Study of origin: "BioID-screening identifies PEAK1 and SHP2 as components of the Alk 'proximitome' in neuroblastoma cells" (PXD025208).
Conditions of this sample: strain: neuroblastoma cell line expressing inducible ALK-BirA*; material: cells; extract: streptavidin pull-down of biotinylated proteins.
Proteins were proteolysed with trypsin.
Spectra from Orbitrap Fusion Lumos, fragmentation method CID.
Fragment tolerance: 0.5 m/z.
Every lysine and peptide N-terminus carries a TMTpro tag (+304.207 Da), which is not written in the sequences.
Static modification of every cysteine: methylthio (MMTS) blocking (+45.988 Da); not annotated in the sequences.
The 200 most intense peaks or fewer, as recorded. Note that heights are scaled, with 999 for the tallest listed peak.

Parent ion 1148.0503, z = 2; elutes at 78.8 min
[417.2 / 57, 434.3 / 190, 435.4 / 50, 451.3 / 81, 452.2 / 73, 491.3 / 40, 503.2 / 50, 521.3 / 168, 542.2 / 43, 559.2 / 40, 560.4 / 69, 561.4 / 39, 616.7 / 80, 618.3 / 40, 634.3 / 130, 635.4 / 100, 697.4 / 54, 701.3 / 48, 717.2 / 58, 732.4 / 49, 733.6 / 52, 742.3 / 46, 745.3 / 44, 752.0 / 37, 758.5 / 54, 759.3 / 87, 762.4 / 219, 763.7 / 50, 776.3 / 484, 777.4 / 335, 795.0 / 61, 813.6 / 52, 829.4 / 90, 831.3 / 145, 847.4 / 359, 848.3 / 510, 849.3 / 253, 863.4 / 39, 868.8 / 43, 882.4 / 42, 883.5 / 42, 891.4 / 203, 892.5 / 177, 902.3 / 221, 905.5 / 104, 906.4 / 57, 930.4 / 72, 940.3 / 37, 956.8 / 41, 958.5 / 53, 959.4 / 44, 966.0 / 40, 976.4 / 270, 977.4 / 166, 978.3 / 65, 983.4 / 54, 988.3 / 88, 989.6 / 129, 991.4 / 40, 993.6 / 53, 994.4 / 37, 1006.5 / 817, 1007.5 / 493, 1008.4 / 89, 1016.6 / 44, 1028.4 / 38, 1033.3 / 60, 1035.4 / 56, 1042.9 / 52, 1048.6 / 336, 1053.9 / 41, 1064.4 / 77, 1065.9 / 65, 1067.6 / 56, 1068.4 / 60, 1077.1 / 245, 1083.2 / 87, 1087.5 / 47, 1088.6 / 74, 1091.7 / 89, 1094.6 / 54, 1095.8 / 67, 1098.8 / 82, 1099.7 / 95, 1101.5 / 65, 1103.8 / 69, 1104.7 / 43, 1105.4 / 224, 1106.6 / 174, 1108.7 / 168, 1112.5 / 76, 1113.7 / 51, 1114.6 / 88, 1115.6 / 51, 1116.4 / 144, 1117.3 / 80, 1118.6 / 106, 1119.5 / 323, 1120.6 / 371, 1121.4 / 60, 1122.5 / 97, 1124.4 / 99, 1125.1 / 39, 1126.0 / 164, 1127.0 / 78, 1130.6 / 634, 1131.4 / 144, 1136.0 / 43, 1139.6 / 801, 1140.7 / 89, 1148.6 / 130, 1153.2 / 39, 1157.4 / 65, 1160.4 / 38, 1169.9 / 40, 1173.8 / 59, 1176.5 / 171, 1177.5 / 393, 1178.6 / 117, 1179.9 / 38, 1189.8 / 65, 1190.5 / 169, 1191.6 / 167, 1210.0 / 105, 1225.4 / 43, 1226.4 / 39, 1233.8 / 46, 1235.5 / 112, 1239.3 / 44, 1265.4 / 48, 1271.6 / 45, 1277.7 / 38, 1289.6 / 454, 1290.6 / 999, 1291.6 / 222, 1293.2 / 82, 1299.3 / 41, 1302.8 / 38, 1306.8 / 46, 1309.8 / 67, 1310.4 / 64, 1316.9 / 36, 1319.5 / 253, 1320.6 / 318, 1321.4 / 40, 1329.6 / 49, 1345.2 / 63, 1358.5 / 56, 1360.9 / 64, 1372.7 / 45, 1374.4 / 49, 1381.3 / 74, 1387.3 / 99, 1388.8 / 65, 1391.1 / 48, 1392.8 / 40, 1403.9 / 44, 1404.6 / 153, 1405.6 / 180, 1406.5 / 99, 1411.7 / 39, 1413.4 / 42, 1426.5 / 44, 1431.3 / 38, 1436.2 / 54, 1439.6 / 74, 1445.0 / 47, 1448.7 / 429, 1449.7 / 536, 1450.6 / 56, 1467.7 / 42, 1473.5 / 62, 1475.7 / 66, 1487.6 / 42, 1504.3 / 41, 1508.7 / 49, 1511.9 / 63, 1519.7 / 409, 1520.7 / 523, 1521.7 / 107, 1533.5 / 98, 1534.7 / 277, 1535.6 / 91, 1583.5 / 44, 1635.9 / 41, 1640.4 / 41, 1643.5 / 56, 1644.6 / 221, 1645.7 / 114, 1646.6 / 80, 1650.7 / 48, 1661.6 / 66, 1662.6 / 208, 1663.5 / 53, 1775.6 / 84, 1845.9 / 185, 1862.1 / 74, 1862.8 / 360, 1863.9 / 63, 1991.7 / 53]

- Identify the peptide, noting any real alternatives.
  ESIQEDLAEEAPCLQGGR
Assignment confidence: very strong, 99%
Could also be: none in contention

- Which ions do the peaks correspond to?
  y4 (417.2); y7 (776.3); y8 (847.4); y9 (976.4); y10 (1105.4); y11 (1176.5); y12 (1289.6); y13 (1404.6); y14 (1533.5); y15 (1661.6); y15 2+ (831.3); b1 (434.3); b2 (521.3); b3 (634.3); b4 (762.4); b5 (891.4); b6 (1006.5); b7 (1119.5); b8 (1190.5); b9 (1319.5); b10 (1448.7); b11 (1519.7); y7-NH3 (759.3); y8-H2O (829.4); y10-H2O (1087.5); y12-H2O (1271.6); b2-H2O (503.2); b6-NH3 (989.6); b7-H2O (1101.5); a5 (863.4); b1 isotope (435.4); y9 isotope (977.4); b6 isotope (1007.5); y10 isotope (1106.6)

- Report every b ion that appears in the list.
  b1, b2, b3, b4, b5, b6, b7, b8, b9, b10 and b11.

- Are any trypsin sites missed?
  None.

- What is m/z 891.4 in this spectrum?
  The annotation at m/z 891.4 is b5, which stands for the first 5 residues (ESIQE), charge 1+.